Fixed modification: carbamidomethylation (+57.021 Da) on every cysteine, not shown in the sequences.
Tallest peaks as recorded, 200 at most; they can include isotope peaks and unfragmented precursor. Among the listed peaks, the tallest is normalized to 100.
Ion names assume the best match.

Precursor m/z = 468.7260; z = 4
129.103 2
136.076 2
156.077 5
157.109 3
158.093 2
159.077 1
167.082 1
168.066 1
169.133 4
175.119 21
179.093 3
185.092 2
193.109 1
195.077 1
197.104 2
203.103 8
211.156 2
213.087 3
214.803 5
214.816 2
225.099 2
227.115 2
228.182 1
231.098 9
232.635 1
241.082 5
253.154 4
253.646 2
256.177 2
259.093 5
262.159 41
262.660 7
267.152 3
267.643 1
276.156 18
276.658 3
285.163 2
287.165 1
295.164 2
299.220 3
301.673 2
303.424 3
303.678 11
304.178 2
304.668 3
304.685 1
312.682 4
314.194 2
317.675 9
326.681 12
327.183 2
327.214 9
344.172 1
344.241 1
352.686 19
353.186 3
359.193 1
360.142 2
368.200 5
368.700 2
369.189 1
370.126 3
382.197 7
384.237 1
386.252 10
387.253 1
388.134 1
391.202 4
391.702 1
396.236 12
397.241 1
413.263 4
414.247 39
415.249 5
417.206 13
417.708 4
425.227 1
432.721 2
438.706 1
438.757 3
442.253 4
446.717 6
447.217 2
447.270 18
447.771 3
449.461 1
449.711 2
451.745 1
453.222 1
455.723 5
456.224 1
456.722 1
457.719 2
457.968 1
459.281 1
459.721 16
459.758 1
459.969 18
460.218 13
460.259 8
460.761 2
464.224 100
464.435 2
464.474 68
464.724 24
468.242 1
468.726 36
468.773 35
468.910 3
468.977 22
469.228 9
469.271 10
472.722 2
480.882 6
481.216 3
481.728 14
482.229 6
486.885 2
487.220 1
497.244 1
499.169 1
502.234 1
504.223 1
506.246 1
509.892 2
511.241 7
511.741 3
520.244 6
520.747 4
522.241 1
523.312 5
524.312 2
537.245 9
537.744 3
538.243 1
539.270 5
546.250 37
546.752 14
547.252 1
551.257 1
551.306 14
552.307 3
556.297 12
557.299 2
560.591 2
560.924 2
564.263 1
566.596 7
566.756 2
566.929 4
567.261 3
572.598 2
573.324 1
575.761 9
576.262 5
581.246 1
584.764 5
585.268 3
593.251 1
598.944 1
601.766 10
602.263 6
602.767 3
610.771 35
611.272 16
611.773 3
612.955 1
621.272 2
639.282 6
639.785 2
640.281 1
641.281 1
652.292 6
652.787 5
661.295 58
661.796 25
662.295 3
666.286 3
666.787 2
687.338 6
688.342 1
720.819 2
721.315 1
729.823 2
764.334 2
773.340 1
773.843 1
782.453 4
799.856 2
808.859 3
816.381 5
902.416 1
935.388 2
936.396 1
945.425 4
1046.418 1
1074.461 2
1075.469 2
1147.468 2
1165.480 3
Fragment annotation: 157.109 -> y1-H2O | 158.093 -> y1-NH3 | 159.077 -> internal-AS | 175.119 -> y1 | 197.104 -> internal-SH-CO | 203.103 -> internal-TE-CO | 213.087 -> internal-TE-H2O | 225.099 -> internal-SH | 228.182 -> a2 | 231.098 -> internal-TE | 241.082 -> internal-EE-H2O | 256.177 -> b2 | 259.093 -> internal-EE | 267.152 -> b5-H2O^2 | 267.643 -> b5-NH3^2 | 276.156 -> b5^2 | 276.658 -> b5^2 M+1 | 287.165 -> y4^2 | 299.220 -> a3 | 314.194 -> y2-NH3 | 317.675 -> b6-H2O^2 | 326.681 -> b6^2 | 327.183 -> b6^2 M+1 | 327.214 -> b3 | 344.172 -> y5-NH3^2 | 352.686 -> y5^2 | 353.186 -> y5^2 M+1 | 360.142 -> internal-TEE | 370.126 -> internal-EEE-H2O | 382.197 -> b7-H2O^2 | 386.252 -> a4 | 387.253 -> a4 M+1 | 388.134 -> internal-EEE | 391.202 -> b7^2 | 391.702 -> b7^2 M+1 | 396.236 -> b4-H2O | 397.241 -> b4-H2O M+1 | 414.247 -> b4 | 415.249 -> b4 M+1 | 417.206 -> y6^2 | 417.708 -> y6^2 M+1 | 442.253 -> y3-NH3 | 446.717 -> b8-H2O^2 | 447.217 -> b8-H2O^2 M+1 | 455.723 -> b8^2 | 456.224 -> b8^2 M+1 | 456.722 -> b8^2 M+2 | 459.281 -> y3 | 464.224 -> prec-H2O^4 | 464.474 -> prec-NH3^4 | 464.724 -> prec-NH3^4 M+1 | 468.726 -> prec^4 | 468.977 -> prec^4 M+1 | 469.228 -> prec^4 M+2 | 472.722 -> y7-H2O^2 | 481.728 -> y7^2 | 482.229 -> y7^2 M+1 | 486.885 -> y11^3 | 487.220 -> y11^3 M+1 | 511.241 -> b9-H2O^2 | 511.741 -> b9-H2O^2 M+1 | 520.244 -> b9^2 | 520.747 -> b9^2 M+1 | 523.312 -> a5 | 524.312 -> a5 M+1 | 537.245 -> y8-H2O^2 | 537.744 -> y8-H2O^2 M+1 | 538.243 -> y8-H2O^2 M+2 | 546.250 -> y8^2 | 546.752 -> y8^2 M+1 | 547.252 -> y8^2 M+2 | 551.306 -> b5 | 552.307 -> b5 M+1 | 556.297 -> y4-NH3 | 557.299 -> y4-NH3 M+1 | 566.596 -> b14^3 | 566.929 -> b14^3 M+1 | 567.261 -> b14^3 M+2 | 572.598 -> y14^3 | 573.324 -> y4 | 575.761 -> b10-H2O^2 | 576.262 -> b10-H2O^2 M+1 | 584.764 -> b10^2 | 585.268 -> b10^2 M+1 | 601.766 -> y9-H2O^2 | 602.263 -> y9-H2O^2 M+1 | 602.767 -> y9-H2O^2 M+2 | 610.771 -> y9^2 | 611.272 -> y9^2 M+1 | 611.773 -> y9^2 M+2 | 652.292 -> y10-H2O^2 | 661.295 -> y10^2 | 661.796 -> y10^2 M+1 | 662.295 -> y10^2 M+2 | 687.338 -> y5-NH3 | 688.342 -> y5-NH3 M+1 | 720.819 -> y11-H2O^2 | 721.315 -> y11-H2O^2 M+1 | 729.823 -> y11^2 | 764.334 -> y12-H2O^2 | 773.340 -> y12^2 | 773.843 -> y12^2 M+1 | 799.856 -> y13-H2O^2 | 808.859 -> y13^2 | 816.381 -> y6-NH3 | 945.425 -> y7-NH3 | 1074.461 -> y8-NH3 | 1075.469 -> y8-NH3 M+1
Best match: RVASHTEEEEMNQRR (99%)
Modifications: none | Intensity explained: 72% | Backbone bonds with an ion: 13 of 14 | Source protein: Uncharacterized protein (NITINOP_3025, A0A0S4KXE3) | Location: 4-18

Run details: Sample organism: Candidatus Nitrospira inopinata. Proteomics of the comammox bacterium Nitrospira inopinata grown on guanidine or ammonium as sole substrate. The design compares protein expression between the two substrate treatments, with replicate cultures. Enzyme: trypsin. Spectra were recorded on Q Exactive HF using HCD fragmentation.